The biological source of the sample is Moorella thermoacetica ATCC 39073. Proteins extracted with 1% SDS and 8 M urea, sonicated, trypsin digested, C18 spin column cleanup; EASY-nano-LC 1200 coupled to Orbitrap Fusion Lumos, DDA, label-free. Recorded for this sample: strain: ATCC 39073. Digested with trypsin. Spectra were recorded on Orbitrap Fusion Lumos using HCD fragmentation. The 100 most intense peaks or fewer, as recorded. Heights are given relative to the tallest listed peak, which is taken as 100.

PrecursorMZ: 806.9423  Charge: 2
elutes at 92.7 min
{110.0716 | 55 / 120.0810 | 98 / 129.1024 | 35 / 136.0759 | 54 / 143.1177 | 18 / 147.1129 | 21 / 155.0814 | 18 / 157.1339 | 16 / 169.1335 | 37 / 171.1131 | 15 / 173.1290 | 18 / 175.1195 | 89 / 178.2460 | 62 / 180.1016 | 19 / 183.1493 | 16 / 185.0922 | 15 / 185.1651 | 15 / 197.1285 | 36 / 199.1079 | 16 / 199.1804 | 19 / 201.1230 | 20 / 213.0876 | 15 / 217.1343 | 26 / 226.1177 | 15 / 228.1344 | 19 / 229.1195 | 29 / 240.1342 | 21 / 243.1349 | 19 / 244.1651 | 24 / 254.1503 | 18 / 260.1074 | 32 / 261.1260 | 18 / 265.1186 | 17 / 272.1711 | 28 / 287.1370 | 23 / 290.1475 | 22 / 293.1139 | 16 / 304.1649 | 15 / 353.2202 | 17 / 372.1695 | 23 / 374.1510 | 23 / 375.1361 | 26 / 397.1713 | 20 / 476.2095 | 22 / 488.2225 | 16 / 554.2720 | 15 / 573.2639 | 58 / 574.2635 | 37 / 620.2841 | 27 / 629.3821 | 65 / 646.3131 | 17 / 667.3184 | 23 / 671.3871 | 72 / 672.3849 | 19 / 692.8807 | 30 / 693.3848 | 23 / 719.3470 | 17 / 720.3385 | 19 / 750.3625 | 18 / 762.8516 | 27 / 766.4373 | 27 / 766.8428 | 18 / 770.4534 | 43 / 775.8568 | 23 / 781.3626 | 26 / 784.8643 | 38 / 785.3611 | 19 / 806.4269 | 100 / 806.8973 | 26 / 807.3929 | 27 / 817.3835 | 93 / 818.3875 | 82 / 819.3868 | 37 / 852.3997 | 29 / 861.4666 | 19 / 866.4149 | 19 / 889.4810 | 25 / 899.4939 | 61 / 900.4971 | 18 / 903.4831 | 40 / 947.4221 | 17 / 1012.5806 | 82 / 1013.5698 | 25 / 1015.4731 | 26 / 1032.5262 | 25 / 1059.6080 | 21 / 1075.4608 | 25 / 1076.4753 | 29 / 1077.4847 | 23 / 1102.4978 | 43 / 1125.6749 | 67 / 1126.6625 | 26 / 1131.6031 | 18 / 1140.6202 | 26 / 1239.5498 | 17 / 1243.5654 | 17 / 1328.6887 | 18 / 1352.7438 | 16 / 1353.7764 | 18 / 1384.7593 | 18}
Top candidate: MQN[+0.9840]ILLEVPVGVSGR
Conf.: very high, 98%
Other candidates: none close
Elemental formula: C70H121N19O22S; Calculated monoisotopic mass: 1611.8654 Da; Error: +2.9 ppm; Explained intensity: 18%; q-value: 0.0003; Observed mass: 1611.870 Da; Stretches of unproven order: M1-Q2, P9-G14
Peak labels: 175.1195 y(1); 260.1074 b(2); 375.1361 b(3); 488.2225 b(4); 671.3871 y(7); 672.3849 y(7)+i; 770.4534 y(8); 899.4939 y(9); 900.4971 y(9)+i; 1012.5806 y(10); 1125.6749 y(11); 1353.7764 y(13)